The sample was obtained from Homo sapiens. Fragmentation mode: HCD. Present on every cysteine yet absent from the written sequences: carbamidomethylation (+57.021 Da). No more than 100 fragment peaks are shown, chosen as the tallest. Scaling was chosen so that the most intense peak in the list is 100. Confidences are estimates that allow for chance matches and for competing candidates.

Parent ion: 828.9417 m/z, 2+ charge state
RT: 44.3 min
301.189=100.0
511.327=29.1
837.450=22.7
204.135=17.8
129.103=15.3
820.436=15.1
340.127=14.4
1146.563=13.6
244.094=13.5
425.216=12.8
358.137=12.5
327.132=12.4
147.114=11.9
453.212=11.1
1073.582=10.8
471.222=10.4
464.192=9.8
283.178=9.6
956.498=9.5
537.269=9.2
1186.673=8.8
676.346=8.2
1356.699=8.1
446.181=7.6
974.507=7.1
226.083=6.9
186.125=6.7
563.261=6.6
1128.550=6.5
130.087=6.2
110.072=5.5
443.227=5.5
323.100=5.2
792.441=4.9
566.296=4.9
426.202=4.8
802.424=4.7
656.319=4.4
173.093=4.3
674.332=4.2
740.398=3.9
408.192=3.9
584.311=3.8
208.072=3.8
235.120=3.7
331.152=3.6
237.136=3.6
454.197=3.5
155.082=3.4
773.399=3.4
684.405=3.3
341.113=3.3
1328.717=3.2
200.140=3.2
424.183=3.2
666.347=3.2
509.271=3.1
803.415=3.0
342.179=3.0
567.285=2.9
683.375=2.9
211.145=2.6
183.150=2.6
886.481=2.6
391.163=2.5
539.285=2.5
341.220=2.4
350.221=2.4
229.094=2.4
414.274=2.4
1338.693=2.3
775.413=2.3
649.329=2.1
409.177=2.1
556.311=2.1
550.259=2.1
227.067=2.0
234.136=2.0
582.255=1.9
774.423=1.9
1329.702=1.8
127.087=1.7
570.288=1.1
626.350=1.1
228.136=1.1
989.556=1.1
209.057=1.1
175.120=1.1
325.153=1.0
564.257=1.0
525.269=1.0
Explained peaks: y1 147.11, y2 204.14, y3 301.19, y4 414.27, y5 511.33, y6 626.35, y7 740.40, y8 837.45, y9 974.51, y10 1073.58, y11 1186.67, b2 244.09, b3 358.14, b4 471.22, b5 584.31, b6 683.38, b7 820.44, b10 1146.56, b12 1356.70, y1-H2O 129.10, y1-NH3 130.09, y2-H2O 186.13, y3-H2O 283.18, y9-H2O 956.50, b2-H2O 226.08, b2-NH3 227.07, b3-H2O 340.13, b3-NH3 341.11, b4-H2O 453.21, b4-NH3 454.20, b5-H2O 566.30, b5-NH3 567.29, b6-NH3 666.35, b7-H2O 802.42, b7-NH3 803.42, b10-H2O 1128.55, b12-H2O 1338.69, a4 443.23, a5 556.31, a7 792.44, internal PG-CO 127.09, internal PG 155.08, internal PL-CO 183.15, internal NI-CO 200.14, internal PL 211.15, internal NI 228.14, internal NN 229.09, internal HP 235.12, internal VH 237.14, internal PND 327.13, internal NII 341.22, internal NNI 342.18, internal IVH 350.22, internal PNDP 424.18, internal HPND 464.19, internal PNDPL 537.27, imm H 110.07
ID: ENNIIVHPNDPLPGK - confident, 99%
Mods: none | Molecular formula: C73H117N21O23 | Monoisotopic mass: 1655.8631 Da | Bond coverage: 13 of 14 | Source protein: Zinc finger and BTB domain-containing protein 39 (ZBTB39, O15060) | Protein positions: 425-439 | Organism: Homo sapiens